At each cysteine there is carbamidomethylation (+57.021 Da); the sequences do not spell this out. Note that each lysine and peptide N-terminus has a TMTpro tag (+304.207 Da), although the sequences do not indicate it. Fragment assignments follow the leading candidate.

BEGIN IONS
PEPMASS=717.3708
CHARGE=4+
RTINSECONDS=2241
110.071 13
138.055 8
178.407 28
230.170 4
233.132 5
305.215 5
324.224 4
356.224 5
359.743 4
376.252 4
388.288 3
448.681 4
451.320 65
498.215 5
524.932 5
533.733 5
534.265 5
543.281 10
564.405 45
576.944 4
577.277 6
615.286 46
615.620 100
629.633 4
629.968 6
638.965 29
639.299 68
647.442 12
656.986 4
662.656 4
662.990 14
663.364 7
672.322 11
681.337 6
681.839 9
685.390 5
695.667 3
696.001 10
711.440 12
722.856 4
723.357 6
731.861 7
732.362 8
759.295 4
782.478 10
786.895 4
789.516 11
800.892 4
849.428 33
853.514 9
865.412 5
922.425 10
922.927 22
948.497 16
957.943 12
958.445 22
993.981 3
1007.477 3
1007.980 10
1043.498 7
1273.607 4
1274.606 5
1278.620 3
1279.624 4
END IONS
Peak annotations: 615.62 b14^3 13C | 451.32 y1 | 615.29 b14^3 | 564.41 y2 | 849.43 b6 | 638.97 b15^3 | 958.45 b15^2 13C | 948.50 b7 | 110.07 imm. H | 711.44 y3 | 647.44 y3-CH4SO | 957.94 b15^2 | 789.52 y5-CH4SO | 543.28 b8^2 | 782.48 y4 | 922.43 b14^2 | 681.84 b10^2 13C | 853.51 y5 | 732.36 b11^2 13C | 731.86 b11^2 | 663.36 b4 | 723.36 b11-H2O^2 13C | 681.34 b10^2 | 577.28 b13^3 13C | 305.22 intact tag | 356.22 y3^2 | 376.25 b1 | 576.94 b13^3 | 324.22 y3-CH4SO^2 | 722.86 b11-H2O^2 | 1007.48 b16^2 | 695.67 b17^3
Putative IDs:
* ATGEADVHFETHEDAVAAM[+15.9949]LK (99%)
Modified residues: oxidation on M19; Elemental formula: C112[13C]14H198N28[15N]4O41S; Calculated monoisotopic mass: 2865.4464 Da; Precursor mass error: +2.7 ppm; Matched intensity: 66%; Backbone bonds with an ion: 15 of 20; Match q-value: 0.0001; Protein match: G-rich sequence factor 1 (GRSF1, Q12849); Location: 439-459; Species: Homo sapiens

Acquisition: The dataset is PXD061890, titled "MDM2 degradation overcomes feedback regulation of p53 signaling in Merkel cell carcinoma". Taxonomy: Homo sapiens. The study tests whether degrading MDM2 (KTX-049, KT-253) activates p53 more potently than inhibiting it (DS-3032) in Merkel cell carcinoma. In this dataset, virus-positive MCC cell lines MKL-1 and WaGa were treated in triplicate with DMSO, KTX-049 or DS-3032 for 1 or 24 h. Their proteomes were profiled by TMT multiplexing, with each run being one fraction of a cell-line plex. The digestion used trypsin. Instrument: Orbitrap Fusion Lumos, HCD.